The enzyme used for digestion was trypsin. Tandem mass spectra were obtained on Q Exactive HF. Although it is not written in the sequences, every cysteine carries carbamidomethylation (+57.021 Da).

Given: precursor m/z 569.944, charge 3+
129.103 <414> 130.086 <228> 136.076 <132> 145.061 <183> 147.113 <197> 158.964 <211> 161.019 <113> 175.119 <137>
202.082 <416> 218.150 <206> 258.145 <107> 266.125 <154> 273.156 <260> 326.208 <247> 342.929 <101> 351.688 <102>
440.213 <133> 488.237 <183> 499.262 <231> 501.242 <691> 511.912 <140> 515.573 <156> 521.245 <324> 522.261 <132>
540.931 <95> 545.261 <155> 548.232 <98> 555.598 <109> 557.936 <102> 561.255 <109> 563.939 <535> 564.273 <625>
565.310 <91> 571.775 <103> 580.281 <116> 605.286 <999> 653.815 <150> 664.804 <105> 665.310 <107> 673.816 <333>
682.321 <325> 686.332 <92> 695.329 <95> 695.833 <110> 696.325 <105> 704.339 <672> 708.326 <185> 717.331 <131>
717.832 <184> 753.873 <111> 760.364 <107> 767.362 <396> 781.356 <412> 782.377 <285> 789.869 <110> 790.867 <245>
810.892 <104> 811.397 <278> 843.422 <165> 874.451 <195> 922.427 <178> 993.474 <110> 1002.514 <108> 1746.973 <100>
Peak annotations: y1 +K 147.11; y4 +HSQ 499.26; y10++ 580.28; y11++ +F 653.82; y12++ +T 704.34; y13++ +V 753.87; y14++ +G 782.38; y15++ +G 810.89; y15+++ 540.93; b2 +SG 145.06; b3 +G 202.08; b12++ 605.29; b13++ +H 673.82; b14++ +S 717.33; b15++ +Q 781.36; y1-H2O 129.10; y1-NH3 130.09; y2-NH3 258.15; y10-NH3++ 571.78; y12-H2O++ 695.33; y12-NH3++ 695.83; b13-H2O++ 664.80; b13-NH3++ 665.31; b14-H2O++ 708.33; precursor-H2O+++ 563.94; precursor-NH3+++ 564.27; b14++ isotope 717.83
Best candidate: SGGVTFAARPQDHSQK with a sodium ion in place of a proton (+21.982 Da) (unlocalised) (fairly high, 90%)